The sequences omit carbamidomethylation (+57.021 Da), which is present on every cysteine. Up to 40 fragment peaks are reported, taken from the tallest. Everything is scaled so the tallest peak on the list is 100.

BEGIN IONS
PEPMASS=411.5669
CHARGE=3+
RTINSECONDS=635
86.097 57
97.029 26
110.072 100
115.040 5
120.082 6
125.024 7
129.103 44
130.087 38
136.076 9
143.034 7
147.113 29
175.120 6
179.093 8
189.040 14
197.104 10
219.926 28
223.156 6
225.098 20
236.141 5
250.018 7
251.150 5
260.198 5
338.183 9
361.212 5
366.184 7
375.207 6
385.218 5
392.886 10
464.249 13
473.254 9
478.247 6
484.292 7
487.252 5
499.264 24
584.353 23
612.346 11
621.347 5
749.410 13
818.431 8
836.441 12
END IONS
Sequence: ERVNIHSHIK (prob. 99%)
Mods: none; Precursor error: +0.3 ppm; Explained intensity: 72%; Bond coverage: 7 of 9; Source protein: RuvB-like helicase (PF3D7_1106000, Q8IIU3); Observed mass: 1231.679 Da
Fragment ions: y1 = 147.113 | y2 = 260.198 | y4 = 484.292 | y5 = 621.347 | b3 = 385.218 | b4 = 499.264 | b5 = 612.346 | b6 = 749.410 | b6++ = 375.207 | b7 = 836.441 | b8++ = 487.252 | y1-H2O = 129.103 | y1-NH3 = 130.087 | b7-H2O = 818.431 | b8-H2O++ = 478.247 | a5 = 584.353 | internal HS-CO = 197.104 | internal IH-CO = 223.156 | internal HS = 225.098 | internal IH = 251.150 | internal IHS = 338.183 | immonium L/I = 86.097 | immonium H = 110.072

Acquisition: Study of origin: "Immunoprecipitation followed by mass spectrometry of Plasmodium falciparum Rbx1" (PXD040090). The sample under study is from Plasmodium falciparum 3D7. Sample conditions: treatment: Myc-Trap immunoprecipitation; extract: anti-Myc immunoprecipitate eluate. Cleavage enzyme: trypsin. The measurements used Q Exactive HF as the mass spectrometer and HCD for fragmentation.